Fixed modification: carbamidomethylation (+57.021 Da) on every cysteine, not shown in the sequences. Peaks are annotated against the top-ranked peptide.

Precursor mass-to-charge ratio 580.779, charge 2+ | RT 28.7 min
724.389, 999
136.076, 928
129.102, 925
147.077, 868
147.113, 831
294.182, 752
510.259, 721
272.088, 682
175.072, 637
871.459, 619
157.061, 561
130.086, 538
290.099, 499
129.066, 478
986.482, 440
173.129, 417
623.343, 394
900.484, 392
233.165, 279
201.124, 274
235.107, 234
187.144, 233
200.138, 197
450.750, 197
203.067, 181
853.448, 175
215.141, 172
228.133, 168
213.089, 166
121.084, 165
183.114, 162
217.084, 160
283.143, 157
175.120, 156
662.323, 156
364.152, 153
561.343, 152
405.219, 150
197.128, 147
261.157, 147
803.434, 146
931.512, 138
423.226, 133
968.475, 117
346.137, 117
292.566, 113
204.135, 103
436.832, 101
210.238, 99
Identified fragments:
y6 724.389
y1-H2O 129.102
a2 147.077
y1 147.113
y2 294.182
y4 510.259
b3-H2O 272.088
b2 175.072
y7 871.459
b2-H2O 157.061
y1-NH3 130.086
b3 290.099
y8 986.482
int IS-CO 173.129
y5 623.343
int IS 201.124
int TI-CO 187.144
int SD 203.067
y7-H2O 853.448
int TI 215.141
int IS-H2O 183.114
int SE 217.084
int DFT 364.152
y3-H2O 405.219
int TI-H2O 197.128
y3 423.226
y8-H2O 968.475
Assignment: SSDFTISEFK 0.99
Calculated monoisotopic mass: 1159.5397 Da | Share of listed intensity explained: 71% | Backbone bonds with an ion: 8 of 9 | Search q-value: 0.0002 | Observed mass: 1159.543 Da | Residues the ladder does not order: none

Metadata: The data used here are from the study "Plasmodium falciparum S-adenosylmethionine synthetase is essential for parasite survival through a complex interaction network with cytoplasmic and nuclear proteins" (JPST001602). Sample details: organism: Plasmodium falciparum; strain: NF54; extract: streptavidin pull-down of biotinylated proteins; method: nanoLC-MS/MS Orbitrap Exploris 480 DDA positive mode. Protease for the digest: trypsin. Which fragmentation method? HCD.